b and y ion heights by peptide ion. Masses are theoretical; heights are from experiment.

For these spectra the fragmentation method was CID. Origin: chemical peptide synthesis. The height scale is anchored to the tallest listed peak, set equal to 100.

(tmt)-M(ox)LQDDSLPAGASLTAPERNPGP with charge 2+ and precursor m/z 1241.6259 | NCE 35
540.2889	2	y5
669.3315	4	y6
733.3752	3	b4
766.3842	5	y7
837.4213	2	y8
848.4022	5	b5
932.9554	1	y19^2
935.4341	2	b6
938.4690	3	y9
1048.5182	6	b7
1050.0356	2	b18^2
1051.5531	3	y10
1053.5267	1	y21^2
1107.0571	8	b19^2
1138.5851	4	y11
1145.5710	3	b8
1155.5835	8	b20^2
1184.0942	8	b21^2
1209.6222	100	y12
1216.6082	5	b9
1266.6437	2	y13
1344.6666	2	b11
1434.7335	11	y15
1547.8176	2	y16
1634.8496	10	y17
1645.8304	1	b14
1716.8676	4	b15
1749.8766	5	y18
1864.9036	1	y19
1942.9629	1	b17

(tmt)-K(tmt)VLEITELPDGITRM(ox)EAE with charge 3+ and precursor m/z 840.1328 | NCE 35
343.7519	1	b2^2
400.2939	4	b3^2
464.8152	18	b4^2
521.3572	14	b5^2
567.7584	11	y10^2
571.8811	18	b6^2
587.4281	4	b1
624.3005	4	y11^2
636.4024	100	b7^2
651.2767	1	y5
686.4965	1	b2
688.8218	3	y12^2
692.9444	93	b8^2
741.4708	3	b9^2
752.3243	8	y6
795.8876	1	y14^2
799.5806	30	b3
827.4950	1	b11^2
884.0370	4	b12^2
922.4299	20	y8
928.6232	4	b4
934.5609	1	b13^2
1012.6115	4	b14^2
1037.4568	4	y9
1041.7073	4	b5
1086.1292	1	b15^2
1134.5095	46	y10
1142.7549	1	b6
1150.6504	4	b16^2
1186.1689	3	b17^2
1247.5936	5	y11
1271.7975	4	b7
1376.6362	1	y12
1384.8816	9	b8
1477.6840	3	y13

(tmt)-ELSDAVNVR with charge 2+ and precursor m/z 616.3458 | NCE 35
175.1190	2	y1
274.1874	2	y2
359.2128	16	b1
388.2303	2	y3
472.2969	8	b2
487.2987	2	y4
558.3358	100	y5
559.3289	20	b3
673.3628	7	y6
674.3558	96	b4
745.3929	19	b5
760.3948	9	y7
844.4614	18	b6
873.4789	18	y8
958.5043	18	b7
1057.5728	9	b8

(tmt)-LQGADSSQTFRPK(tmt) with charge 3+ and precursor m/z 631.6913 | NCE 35
237.1679	1	y2^2
315.2184	7	y3^2
343.2543	15	b1
376.2757	7	y1
388.7527	4	y4^2
439.2765	3	y5^2
471.3128	10	b2
473.3285	43	y2
503.3058	3	y6^2
528.3343	5	b3
546.8218	4	y7^2
590.3378	100	y8^2
599.3714	13	b4
647.8513	5	y9^2
683.3698	3	y10^2
710.8727	20	b11^2
711.8806	27	y11^2
714.3984	60	b5
759.3991	8	b12^2
775.9099	18	y12^2
776.4980	18	y4
801.4304	5	b6
877.5457	2	y5
888.4624	5	b7
1016.5210	5	b8
1117.5687	2	b9
1179.6683	2	y8
1264.6371	2	b10
1422.7539	1	y11

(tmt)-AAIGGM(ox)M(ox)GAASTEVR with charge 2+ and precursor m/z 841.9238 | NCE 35
274.1874	54	y2
301.2073	42	b1
372.2444	82	b2
403.2299	11	y3
485.3285	100	b3
504.2776	14	y4
542.3500	33	b4
591.3097	23	y5
599.3714	33	b5
599.7632	9	y12^2
656.3052	4	y13^2
662.3468	21	y6
691.8238	5	y14^2
733.3839	11	y7
746.4068	21	b6
790.4053	33	y8
893.4422	12	b7
937.4407	12	y9
950.4637	4	b8
1021.5008	16	b9
1084.4762	4	y10
1092.5380	26	b10
1141.4977	14	y11
1179.5699	9	b11
1198.5190	67	y12
1280.6177	4	b12
1311.6031	23	y13
1382.6403	19	y14
1409.6603	35	b13
1508.7286	16	b14

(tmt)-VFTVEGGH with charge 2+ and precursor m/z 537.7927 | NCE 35
156.0768	12	y1
213.0982	7	y2
270.1197	27	y3
329.2386	9	b1
373.6770	2	y7^2
399.1623	11	y4
476.3070	7	b2
498.2307	5	y5
577.3547	12	b3
599.2784	3	y6
676.4232	22	b4
746.3468	6	y7
805.4657	62	b5
862.4872	20	b6
919.5087	100	b7

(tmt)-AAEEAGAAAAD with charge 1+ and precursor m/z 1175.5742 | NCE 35
372.2444	2	b2
501.2870	16	b3
546.2518	4	y7
630.3297	30	b4
675.2944	2	y8
701.3668	22	b5
758.3882	33	b6
829.4253	71	b7
900.4624	87	b8
971.4995	100	b9
1042.5366	68	b10

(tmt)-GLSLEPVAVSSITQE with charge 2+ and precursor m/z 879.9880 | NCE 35
276.1190	4	y2
377.1667	36	y3
400.2757	2	b2
487.3078	2	b3
490.2508	11	y4
577.2828	11	y5
600.3918	6	b4
664.3148	68	y6
729.4344	11	b5
763.3832	26	y7
826.4872	19	b6
834.4203	11	y8
925.5556	4	b7
933.4888	17	y9
996.5927	21	b8
1030.5415	4	y10
1095.6611	100	b9
1159.5841	2	y11
1182.6931	26	b10
1269.7252	11	b11
1382.8092	66	b12
1483.8569	21	b13

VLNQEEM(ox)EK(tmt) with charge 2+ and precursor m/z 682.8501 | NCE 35
213.1598	5	b2
327.2027	7	b3
376.2757	33	y1
455.2613	10	b4
455.7231	3	y5^2
505.3183	28	y2
519.7524	8	y6^2
576.7739	100	y7^2
584.3038	17	b5
633.3159	18	y8^2
652.3537	45	y3
713.3464	7	b6
781.3963	35	y4
860.3818	8	b7
910.4389	25	y5
989.4244	12	b8
1038.4974	7	y6
1152.5404	5	y7

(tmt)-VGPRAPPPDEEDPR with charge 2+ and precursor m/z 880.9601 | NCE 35
272.1717	28	y2
645.2839	7	y5
710.4510	2	b5
745.3779	2	b12^2
1051.4691	2	y9
1116.6364	15	b9
1245.6790	2	b10
1374.7214	2	b11
1375.6600	1	y12
1489.7484	100	b12

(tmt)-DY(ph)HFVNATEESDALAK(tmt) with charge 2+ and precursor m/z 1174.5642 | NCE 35
345.1971	8	b1
376.2757	16	y1
447.3128	15	y2
546.2927	1	y8^2
560.3969	12	y3
588.2268	6	b2
629.2787	1	b8^2
631.4340	64	y4
632.3351	11	y10^2
693.8000	1	b9^2
725.2857	10	b3
738.8908	1	y12^2
746.4610	6	y5
758.3214	3	b10^2
801.8374	2	b11^2
812.4250	3	y13^2
833.4930	17	y6
859.3508	5	b12^2
872.3541	16	b4
880.9545	2	y14^2
894.8694	3	b13^2
951.4114	1	b14^2
962.5356	16	y7
971.4225	43	b5
986.9300	6	b15^2
1002.4693	16	y15^2
1085.4655	28	b6
1091.5781	16	y8
1156.5026	100	b7
1192.6259	16	y9
1257.5503	2	b8
1263.6630	20	y10
1377.7059	33	y11
1386.5929	8	b9
1476.7743	17	y12
1515.6355	12	b10
1602.6675	3	b11
1623.8428	19	y13
1717.6945	40	b12
1760.9016	4	y14
1788.7316	2	b13
1901.8156	9	b14
1972.8527	9	b15

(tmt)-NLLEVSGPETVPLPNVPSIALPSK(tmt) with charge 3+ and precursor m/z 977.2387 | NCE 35
376.2757	8	y1
457.2972	6	b2
463.3078	6	y2
521.3289	14	y8^2
560.3605	33	y3
570.3813	6	b3
627.8846	6	y10^2
673.4446	11	y4
676.4109	78	y11^2
699.4238	11	b4
732.9530	6	y12^2
744.4817	14	y5
781.4794	100	y13^2
798.4922	22	b5
831.0136	22	y14^2
857.5658	3	y6
881.5374	3	y15^2
885.5243	11	b6
942.5458	14	b7
944.5978	64	y7
946.0587	72	y16^2
1023.0958	3	y18^2
1039.5985	3	b8
1041.6505	44	y8
1066.6118	6	y19^2
1140.7190	3	y9
1269.6888	3	b10
1351.8147	14	y11
1368.7572	53	b11
1561.9515	31	y13
1578.8940	14	b13
1889.0581	6	b16

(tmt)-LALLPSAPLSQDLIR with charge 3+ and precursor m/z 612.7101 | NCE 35
288.2030	2	y2
343.2543	5	b1
414.2914	18	b2
471.2744	25	y8^2
506.7929	2	y9^2
516.3140	2	y4
527.3754	100	b3
598.8353	9	y11^2
640.4595	22	b4
644.3726	2	y5
731.4046	4	y6
737.5123	1	b5
824.5443	1	b6
844.4887	2	y7
895.5814	10	b7
941.5414	16	y8